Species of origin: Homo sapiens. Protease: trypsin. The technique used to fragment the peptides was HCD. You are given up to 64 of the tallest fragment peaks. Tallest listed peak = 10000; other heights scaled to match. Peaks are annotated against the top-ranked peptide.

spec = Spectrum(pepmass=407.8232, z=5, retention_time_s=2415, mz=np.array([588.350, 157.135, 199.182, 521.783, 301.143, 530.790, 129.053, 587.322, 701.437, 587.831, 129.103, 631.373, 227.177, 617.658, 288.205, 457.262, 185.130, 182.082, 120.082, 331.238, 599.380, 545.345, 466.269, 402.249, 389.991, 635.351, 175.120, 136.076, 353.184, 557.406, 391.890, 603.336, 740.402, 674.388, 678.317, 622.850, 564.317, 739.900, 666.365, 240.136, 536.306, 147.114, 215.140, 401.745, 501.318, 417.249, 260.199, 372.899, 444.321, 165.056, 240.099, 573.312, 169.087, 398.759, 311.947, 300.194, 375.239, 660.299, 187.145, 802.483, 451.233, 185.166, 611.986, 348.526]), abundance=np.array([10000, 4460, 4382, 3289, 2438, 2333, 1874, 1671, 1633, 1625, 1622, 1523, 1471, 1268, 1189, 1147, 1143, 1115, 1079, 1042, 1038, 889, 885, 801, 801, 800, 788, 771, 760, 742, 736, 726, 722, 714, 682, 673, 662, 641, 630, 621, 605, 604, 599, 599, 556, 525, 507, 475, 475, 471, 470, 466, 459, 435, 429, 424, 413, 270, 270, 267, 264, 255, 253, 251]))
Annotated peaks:
- 175.120: y1 +R
- 288.205: y2 +L
- 417.249: y3 +E
- 545.345: y4 +K
- 674.388: y5 +E
- 802.483: y6 +K
- 401.745: y6^2
- 466.269: y7^2 +E
- 530.790: y8^2 +E
- 391.890: y9^3 +L
- 622.850: y10^2 +A
- 666.365: y11^2 +S
- 739.900: y12^2 +F
- 536.306: y13^3 +K
- 617.658: y15^3 +DE
- 185.130: b2 +AI
- 457.262: y7-18^2
- 521.783: y8-18^2
- 157.135: a2
- 120.082: F immonium
- 740.402: y12^2 isotope
Peptide: AIDEKFSALEEKEKELR
Probability: 0.99
Taxon: Homo sapiens; Observed mass: 2034.080 Da; Residues whose order the peaks leave open: A1-I2, D3-E4